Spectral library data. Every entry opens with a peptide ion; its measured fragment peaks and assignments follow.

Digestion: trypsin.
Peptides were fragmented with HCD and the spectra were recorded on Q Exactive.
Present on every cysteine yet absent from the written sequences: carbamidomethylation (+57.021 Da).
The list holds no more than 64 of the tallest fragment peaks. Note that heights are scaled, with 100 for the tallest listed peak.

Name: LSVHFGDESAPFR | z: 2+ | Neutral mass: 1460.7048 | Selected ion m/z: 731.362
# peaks
1) mz:201.124 int:3 <b2>
2) mz:206.130 int:2
3) mz:209.140 int:3 <internal-VH-28>
4) mz:211.592 int:2
5) mz:212.119 int:2
6) mz:217.134 int:5 <internal-PF-28>
7) mz:220.109 int:3
8) mz:237.135 int:9 <internal-VH>
9) mz:239.226 int:2
10) mz:245.129 int:4 <internal-PF>
11) mz:250.702 int:2
12) mz:257.141 int:14 <internal-HF-28>
13) mz:282.181 int:2 <b3-18>
14) mz:285.135 int:19 <internal-HF>
15) mz:306.159 int:2 <internal-SVH-18>
16) mz:324.170 int:4 <internal-SVH>
17) mz:333.348 int:2
18) mz:352.162 int:3
19) mz:359.207 int:3
20) mz:384.205 int:3 <internal-VHF>
21) mz:402.215 int:27 <y3-17>
22) mz:409.258 int:18 <a4>
23) mz:419.241 int:12 <y3>
24) mz:437.251 int:13 <b4>
25) mz:457.179 int:3
26) mz:490.277 int:4 <y4>
27) mz:565.590 int:2
28) mz:568.212 int:2
29) mz:571.491 int:2
30) mz:577.309 int:21 <y5>
31) mz:581.771 int:16 <y10(2+)>
32) mz:619.359 int:2
33) mz:688.341 int:3 <y6-18>
34) mz:706.351 int:41 <y6>
35) mz:821.384 int:5 <y7>
36) mz:878.400 int:76 <y8>
37) mz:924.673 int:2
38) mz:974.982 int:3
39) mz:1007.458 int:4 <y9-18>
40) mz:1025.469 int:100 <y9>
41) mz:1162.525 int:21 <y10>
Estimated probability: 99%

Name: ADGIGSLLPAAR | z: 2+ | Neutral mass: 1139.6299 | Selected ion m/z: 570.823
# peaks
1) mz:181.097 int:2
2) mz:183.112 int:2 <internal-SL-18>
3) mz:183.149 int:2 <internal-LP-28>
4) mz:185.129 int:2
5) mz:185.165 int:15
6) mz:187.072 int:14 <b2>
7) mz:187.108 int:2
8) mz:191.047 int:3
9) mz:197.129 int:3
10) mz:199.072 int:2
11) mz:201.124 int:2 <internal-SL>
12) mz:203.139 int:7
13) mz:211.144 int:3 <internal-LP>
14) mz:213.160 int:4
15) mz:215.140 int:2
16) mz:229.129 int:2 <y2-17>
17) mz:233.129 int:9
18) mz:240.135 int:17 <internal-PAA>
19) mz:243.111 int:2
20) mz:244.093 int:26 <b3>
21) mz:248.160 int:4
22) mz:249.123 int:3
23) mz:258.144 int:7 <internal-IGS>
24) mz:260.162 int:2
25) mz:266.150 int:2
26) mz:272.173 int:11
27) mz:284.160 int:4
28) mz:293.162 int:7
29) mz:310.757 int:2
30) mz:311.172 int:21
31) mz:312.155 int:2
32) mz:318.147 int:2
33) mz:329.182 int:4
34) mz:346.145 int:2
35) mz:354.215 int:4
36) mz:361.245 int:2
37) mz:367.236 int:2
38) mz:395.239 int:2
39) mz:397.216 int:20 <y4-17>
40) mz:407.138 int:4
41) mz:412.255 int:2
42) mz:414.247 int:38 <y4>
43) mz:443.732 int:2
44) mz:470.815 int:2
45) mz:510.171 int:2
46) mz:527.330 int:17 <y5>
47) mz:532.298 int:2
48) mz:542.318 int:2
49) mz:559.347 int:7
50) mz:575.849 int:2
51) mz:590.741 int:2
52) mz:599.379 int:3
53) mz:629.369 int:3
54) mz:640.417 int:12 <y6>
55) mz:687.405 int:3
56) mz:727.452 int:21 <y7>
57) mz:739.357 int:3
58) mz:766.460 int:9 <y8-18>
59) mz:778.457 int:2
60) mz:784.324 int:2
61) mz:784.468 int:100 <y8>
62) mz:826.468 int:4
63) mz:885.455 int:4
64) mz:954.570 int:6 <y10>
Estimated probability: 99%